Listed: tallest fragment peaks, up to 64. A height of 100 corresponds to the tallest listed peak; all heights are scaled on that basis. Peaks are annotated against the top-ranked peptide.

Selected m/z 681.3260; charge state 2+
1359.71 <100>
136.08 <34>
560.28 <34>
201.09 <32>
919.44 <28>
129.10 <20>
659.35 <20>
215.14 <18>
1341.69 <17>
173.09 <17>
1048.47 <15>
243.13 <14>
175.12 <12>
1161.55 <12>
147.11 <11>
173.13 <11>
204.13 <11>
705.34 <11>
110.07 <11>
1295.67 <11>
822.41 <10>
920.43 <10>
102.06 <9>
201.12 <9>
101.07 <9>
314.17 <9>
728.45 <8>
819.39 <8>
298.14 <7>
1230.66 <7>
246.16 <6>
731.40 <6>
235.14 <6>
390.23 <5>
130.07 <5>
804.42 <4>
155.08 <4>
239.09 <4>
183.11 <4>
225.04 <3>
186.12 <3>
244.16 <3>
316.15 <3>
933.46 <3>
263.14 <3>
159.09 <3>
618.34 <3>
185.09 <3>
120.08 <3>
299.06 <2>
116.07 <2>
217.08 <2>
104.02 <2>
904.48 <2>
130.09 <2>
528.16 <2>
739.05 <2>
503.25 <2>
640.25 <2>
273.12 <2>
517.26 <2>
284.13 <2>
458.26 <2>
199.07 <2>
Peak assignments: 147.11 [y1], 204.13 [y2], 390.23 [y4], 618.34 [y6], 804.42 [y8], 919.44 [y9], 1048.47 [y10], 1161.55 [y11], 201.09 [b2], 314.17 [b3], 129.10 [y1-18], 130.09 [y1-17], 186.12 [y2-18], 173.09 [a2], 298.14 [int DLS-18], 316.15 [int DLS], 102.06 [E immonium]
Possible peptides:
#1 AELEN[Deamidated]GEDLSVGK (99%)
Explained intensity: 31% | Backbone bonds with an ion: 8 of 12 | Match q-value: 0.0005 | Order not shown by the fragments: A1-E2, G6-E7, D8-L9, S10-V11

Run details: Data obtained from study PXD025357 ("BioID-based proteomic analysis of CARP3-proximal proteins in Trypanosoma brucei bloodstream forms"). Sample: Trypanosoma brucei. Proteolysis: trypsin. Note that the instrument was Q Exactive. These are deconvoluted peaks, so an ion of higher charge, the precursor included, can appear at its 1+ m/z.